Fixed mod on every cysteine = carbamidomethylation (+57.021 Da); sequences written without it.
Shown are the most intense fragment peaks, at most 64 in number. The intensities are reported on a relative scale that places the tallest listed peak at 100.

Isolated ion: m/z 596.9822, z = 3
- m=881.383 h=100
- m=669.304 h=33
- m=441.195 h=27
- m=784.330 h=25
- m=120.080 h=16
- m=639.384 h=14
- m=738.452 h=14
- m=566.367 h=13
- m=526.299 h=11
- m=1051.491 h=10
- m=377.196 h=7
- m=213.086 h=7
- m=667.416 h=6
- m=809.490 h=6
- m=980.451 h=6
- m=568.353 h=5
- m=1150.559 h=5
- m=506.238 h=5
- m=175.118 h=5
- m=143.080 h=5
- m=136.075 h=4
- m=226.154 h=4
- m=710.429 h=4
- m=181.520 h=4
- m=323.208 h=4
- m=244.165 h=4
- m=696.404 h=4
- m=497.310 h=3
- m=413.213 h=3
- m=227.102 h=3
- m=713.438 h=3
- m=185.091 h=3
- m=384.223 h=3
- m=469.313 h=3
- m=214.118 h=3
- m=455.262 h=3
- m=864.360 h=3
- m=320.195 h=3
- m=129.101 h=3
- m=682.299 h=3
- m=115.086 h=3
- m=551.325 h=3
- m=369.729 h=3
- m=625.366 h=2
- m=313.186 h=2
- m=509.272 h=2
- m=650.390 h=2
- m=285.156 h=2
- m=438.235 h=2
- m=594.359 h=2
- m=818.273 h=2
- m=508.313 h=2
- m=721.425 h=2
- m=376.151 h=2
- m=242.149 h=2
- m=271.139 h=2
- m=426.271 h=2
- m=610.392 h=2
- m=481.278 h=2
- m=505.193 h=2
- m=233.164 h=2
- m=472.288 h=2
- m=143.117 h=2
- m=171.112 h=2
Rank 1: AAAAQLLVAVPDYEAMR
ID confidence: 99%
Modified residues: none
Theoretical neutral mass: 1787.9240 Da
Precursor mass error: +0.4 ppm
Share of listed intensity explained: 74%
Bonds covered: 14 of 16
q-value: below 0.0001
Source protein: non-specific serine/threonine protein kinase (ROP16, A0A125YY08)
Position in protein: 307-323
Protein's organism: Toxoplasma gondii
Neutral mass: 1787.925 Da
Order not fixed by the main ion series: A15-M16
Identified fragments: 175.118 (y1) | 377.196 (y3) | 506.238 (y4) | 669.304 (y5) | 784.330 (y6) | 881.383 (y7) | 441.195 (y7^2) | 980.451 (y8) | 1051.491 (y9) | 1150.559 (y10) | 143.080 (b2) | 214.118 (b3) | 285.156 (b4) | 413.213 (b5) | 526.299 (b6) | 639.384 (b7) | 738.452 (b8) | 809.490 (b9) | 864.360 (y7-17) | 509.272 (b6-17) | 721.425 (b8-17) | 115.086 (a2) | 143.117 (internal-VA-28) | 171.112 (internal-VA) | 185.091 (internal-PD-28) | 213.086 (internal-PD) | 242.149 (internal-QL) | 271.139 (internal-AAQ) | 313.186 (internal-AQL) | 376.151 (internal-PDY) | 384.223 (internal-AAQL) | 426.271 (internal-AQLL) | 505.193 (internal-PDYE) | 136.075 (imm Y)

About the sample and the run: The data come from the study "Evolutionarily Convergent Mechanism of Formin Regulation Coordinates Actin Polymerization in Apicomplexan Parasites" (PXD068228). The sample is from Toxoplasma gondii ME49. Recorded for this sample: strain: ME49; extract: in-gel tryptic digest. The enzyme used for digestion was trypsin. The instrument in this experiment was Orbitrap Eclipse.